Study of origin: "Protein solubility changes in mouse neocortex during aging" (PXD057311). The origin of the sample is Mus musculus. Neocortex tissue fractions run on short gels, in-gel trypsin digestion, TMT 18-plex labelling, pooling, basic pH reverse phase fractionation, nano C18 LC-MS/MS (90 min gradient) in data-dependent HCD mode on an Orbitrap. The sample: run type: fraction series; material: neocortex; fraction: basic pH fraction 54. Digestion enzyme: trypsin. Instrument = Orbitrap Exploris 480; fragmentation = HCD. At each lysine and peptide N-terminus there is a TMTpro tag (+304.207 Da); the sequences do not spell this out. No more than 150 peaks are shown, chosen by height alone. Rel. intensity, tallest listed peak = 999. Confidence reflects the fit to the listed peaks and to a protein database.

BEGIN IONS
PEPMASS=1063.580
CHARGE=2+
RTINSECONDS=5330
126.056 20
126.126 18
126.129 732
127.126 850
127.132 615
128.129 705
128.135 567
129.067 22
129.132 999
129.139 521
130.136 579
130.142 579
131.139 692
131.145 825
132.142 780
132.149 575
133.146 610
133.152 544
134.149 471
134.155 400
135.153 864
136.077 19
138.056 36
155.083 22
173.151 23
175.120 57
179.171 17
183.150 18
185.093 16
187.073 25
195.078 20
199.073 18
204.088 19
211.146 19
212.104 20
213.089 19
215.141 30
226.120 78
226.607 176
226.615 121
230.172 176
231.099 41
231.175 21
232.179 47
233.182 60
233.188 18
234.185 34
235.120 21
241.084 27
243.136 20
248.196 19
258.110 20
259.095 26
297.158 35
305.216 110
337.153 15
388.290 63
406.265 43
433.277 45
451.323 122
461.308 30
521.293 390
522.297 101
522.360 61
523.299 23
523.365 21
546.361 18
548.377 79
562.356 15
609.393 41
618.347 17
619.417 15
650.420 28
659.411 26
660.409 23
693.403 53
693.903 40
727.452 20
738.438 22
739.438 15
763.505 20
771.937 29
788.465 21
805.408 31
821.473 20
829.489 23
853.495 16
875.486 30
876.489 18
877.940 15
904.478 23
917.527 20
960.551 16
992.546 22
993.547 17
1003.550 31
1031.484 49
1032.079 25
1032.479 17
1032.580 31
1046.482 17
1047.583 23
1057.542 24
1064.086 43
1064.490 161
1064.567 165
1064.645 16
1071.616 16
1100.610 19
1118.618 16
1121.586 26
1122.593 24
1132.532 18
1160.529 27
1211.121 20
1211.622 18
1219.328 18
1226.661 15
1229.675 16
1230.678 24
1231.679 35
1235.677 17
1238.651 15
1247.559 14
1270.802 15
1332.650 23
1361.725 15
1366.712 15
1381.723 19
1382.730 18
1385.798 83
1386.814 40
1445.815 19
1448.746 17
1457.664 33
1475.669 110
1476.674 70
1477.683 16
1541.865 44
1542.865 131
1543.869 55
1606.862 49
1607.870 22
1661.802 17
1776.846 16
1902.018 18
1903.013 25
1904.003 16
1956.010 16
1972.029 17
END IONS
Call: TDPPIIEGNM[Oxidation]ESAK - 0.99
Modified residues: oxidation on M10; Chemical formula: C79[13C]14H154N18[15N]4O31S; Theoretical neutral mass: 2125.1222 Da; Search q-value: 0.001; Source protein: Contactin-1 (Cntn1, P12960); Order not shown by the fragments: P4-M10
Peak annotations:
ion	m/z
y(1)	451.323
y(2)	522.360
y(3)	609.393
y(4)	738.438
b(1)	406.265
b(2)	521.293
b(3)	618.347
y(5)-64	821.473
y(7)-64	992.546
y(8)-64	1121.586
y(12)-64	1541.865
intact tag	305.216
reporter	126.126
reporter	126.129
reporter	127.126
reporter	127.132
reporter	128.129
reporter	128.135
reporter	129.132
reporter	129.139
reporter	130.136
reporter	130.142
reporter	131.139
reporter	131.145
reporter	132.142
reporter	132.149
reporter	133.146
reporter	133.152
reporter	134.149
reporter	134.155
reporter	135.153
b(2) iso1	522.297
b(2) iso2	523.299
y(2) iso1	523.365
y(4) iso1	739.438
y(7)-64 iso1	993.547
y(8)-64 iso1	1122.593